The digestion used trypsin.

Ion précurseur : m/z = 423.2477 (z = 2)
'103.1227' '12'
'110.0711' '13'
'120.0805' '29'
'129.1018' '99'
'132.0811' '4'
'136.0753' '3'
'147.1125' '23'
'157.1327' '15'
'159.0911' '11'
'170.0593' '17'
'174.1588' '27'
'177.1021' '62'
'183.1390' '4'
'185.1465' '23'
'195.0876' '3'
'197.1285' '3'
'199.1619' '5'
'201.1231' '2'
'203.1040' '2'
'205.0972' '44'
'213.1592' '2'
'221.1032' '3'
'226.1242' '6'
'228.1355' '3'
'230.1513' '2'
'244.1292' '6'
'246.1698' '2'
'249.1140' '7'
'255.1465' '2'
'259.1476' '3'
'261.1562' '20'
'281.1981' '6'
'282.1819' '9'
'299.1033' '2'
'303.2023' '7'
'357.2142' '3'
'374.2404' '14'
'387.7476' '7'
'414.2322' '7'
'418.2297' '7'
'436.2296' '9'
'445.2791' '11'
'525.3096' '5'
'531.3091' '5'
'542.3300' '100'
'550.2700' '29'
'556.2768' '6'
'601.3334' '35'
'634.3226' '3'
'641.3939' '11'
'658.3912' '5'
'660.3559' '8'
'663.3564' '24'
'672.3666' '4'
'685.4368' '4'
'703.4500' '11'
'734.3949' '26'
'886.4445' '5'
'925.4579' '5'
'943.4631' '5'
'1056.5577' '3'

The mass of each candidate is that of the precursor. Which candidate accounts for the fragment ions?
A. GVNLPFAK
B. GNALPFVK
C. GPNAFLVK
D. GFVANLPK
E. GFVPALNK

(E)
In terms of matched b and y ions, the counts are 1 for A, 1 for B, 1 for C, 4 for D and 7 for E.

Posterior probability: 0.99
Identified fragments: 120.0805 imm. F, 129.1018 y1-H2O, 147.1125 y1, 177.1021 a2, 205.0972 b2, 244.1292 y2-NH3, 261.1562 y2, 282.1819 int. PAL, 357.2142 y3-NH3, 374.2404 y3, 445.2791 y4, 542.3300 y5, 641.3939 y6